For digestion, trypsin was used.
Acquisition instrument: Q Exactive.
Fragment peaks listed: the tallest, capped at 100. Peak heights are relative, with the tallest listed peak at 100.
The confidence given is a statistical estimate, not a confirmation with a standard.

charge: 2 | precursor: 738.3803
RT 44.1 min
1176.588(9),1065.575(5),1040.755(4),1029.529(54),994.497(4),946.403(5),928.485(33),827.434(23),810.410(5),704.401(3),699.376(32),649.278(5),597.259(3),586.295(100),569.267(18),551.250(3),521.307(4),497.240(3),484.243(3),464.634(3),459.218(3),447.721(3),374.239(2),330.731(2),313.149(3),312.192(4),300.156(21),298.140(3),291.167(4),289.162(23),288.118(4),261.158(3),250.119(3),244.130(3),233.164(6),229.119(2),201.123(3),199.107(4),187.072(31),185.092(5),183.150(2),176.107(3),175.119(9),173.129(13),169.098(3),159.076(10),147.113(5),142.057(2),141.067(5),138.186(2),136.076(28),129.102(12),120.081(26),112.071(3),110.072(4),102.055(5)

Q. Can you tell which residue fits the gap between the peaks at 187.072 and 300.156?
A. Difference 113.084, in line with leucine or isoleucine (L/I) (residue mass 113.084).

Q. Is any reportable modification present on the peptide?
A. Negative.

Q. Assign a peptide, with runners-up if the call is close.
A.
1. GELFTTQIPAENR 99%

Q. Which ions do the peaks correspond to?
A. y5 = 586.295; y9 = 1029.529; y8 = 928.485; y6 = 699.376; b2 = 187.072; imm(F) = 120.081; y7 = 827.434; y2 = 289.162; b3 = 300.156; y5-NH3 = 569.267; a2 = 159.076; y1 = 175.119; int(LF-CO) = 233.164; y7-NH3 = 810.410; imm(E) = 102.055; int(PA) = 169.098; int(PAE) = 298.140; int(LF) = 261.158

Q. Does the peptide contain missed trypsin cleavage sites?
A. Zero.

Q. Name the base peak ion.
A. The annotation at m/z 586.295 is y5, which stands for the last 5 residues (PAENR), charge 1+.